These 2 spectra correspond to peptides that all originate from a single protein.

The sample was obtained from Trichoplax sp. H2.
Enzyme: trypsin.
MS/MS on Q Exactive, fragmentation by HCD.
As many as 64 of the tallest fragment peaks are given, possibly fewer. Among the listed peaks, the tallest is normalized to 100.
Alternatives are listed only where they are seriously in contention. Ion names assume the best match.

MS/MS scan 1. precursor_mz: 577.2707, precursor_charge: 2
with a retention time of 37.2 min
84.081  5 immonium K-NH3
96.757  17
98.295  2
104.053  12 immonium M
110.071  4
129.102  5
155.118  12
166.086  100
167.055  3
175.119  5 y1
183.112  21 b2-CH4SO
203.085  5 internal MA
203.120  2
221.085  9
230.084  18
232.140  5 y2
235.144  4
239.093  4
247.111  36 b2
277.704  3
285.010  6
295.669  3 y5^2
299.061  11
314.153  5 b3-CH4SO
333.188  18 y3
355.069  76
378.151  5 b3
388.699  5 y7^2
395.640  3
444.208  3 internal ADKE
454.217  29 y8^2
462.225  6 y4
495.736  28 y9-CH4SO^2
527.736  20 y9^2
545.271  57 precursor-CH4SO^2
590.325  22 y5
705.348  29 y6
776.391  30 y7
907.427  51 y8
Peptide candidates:
* VM(ox)MADKETGR (0.99)

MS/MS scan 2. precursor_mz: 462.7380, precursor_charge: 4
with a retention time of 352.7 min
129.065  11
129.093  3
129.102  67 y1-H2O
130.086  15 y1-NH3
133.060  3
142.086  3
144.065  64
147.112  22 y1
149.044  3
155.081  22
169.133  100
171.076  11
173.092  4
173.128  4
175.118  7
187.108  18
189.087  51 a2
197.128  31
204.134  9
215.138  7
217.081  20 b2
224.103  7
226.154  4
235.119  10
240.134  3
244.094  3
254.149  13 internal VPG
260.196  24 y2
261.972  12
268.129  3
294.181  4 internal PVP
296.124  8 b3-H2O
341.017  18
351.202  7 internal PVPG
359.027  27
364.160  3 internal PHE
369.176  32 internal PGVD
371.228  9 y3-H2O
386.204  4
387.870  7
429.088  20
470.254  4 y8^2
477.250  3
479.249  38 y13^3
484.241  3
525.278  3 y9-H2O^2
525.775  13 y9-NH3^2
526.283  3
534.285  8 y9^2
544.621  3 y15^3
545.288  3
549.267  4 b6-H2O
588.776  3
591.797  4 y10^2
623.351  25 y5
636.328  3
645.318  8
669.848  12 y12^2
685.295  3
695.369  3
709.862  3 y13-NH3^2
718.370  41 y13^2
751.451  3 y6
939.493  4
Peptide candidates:
* DTPVPGVDQGMKPHELK (0.99)

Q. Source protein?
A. Solute carrier family 25 member 43 (TRIADDRAFT_36034, B3RW99, Trichoplax adhaerens).

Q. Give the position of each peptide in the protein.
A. VMMADKETGR (94-103), DTPVPGVDQGMKPHELK (309-325).

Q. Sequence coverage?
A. 27 of 333 residues covered (8%).